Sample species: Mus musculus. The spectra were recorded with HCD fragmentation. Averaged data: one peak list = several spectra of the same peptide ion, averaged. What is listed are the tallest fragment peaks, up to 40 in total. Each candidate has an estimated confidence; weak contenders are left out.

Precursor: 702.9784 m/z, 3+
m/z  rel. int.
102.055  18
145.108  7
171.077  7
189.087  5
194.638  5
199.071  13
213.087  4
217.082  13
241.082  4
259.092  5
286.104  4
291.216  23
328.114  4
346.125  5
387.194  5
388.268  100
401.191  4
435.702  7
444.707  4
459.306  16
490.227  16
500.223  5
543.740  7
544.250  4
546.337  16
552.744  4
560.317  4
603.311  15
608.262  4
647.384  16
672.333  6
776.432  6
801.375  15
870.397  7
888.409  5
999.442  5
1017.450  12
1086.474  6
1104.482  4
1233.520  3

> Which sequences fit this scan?
[iTRAQ4plex]-SEEIS[Phospho]ESESEETSAPK[iTRAQ4plex]
Assignment confidence: probable, 95%

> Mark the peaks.
* 102.055 = imm. E
* 145.108 = intact tag
* 171.077 = internal TS-18
* 189.087 = internal TS
* 194.638 = y2(2+)
* 199.071 = internal ES-18
* 217.082 = internal ES
* 241.082 = internal EE-18
* 259.092 = internal EE
* 291.216 = y1
* 328.114 = internal ESE-18
* 346.125 = internal ESE
* 388.268 = y2
* 459.306 = y3
* 490.227 = b3
* 546.337 = y4
* 603.311 = b4
* 647.384 = y5
* 672.333 = b5-98
* 776.432 = y6
* 801.375 = b6-98
* 888.409 = b7-98
* 1017.450 = b8-98
* 1104.482 = b9-98
* 1233.520 = b10-98

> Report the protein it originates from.
Atrophin-1 (Atn1, O35126), residues 73 to 88.

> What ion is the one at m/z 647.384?
The peak at m/z 647.384 is assigned to y5, which represents the last 5 residues (TSAPK), charge 1+.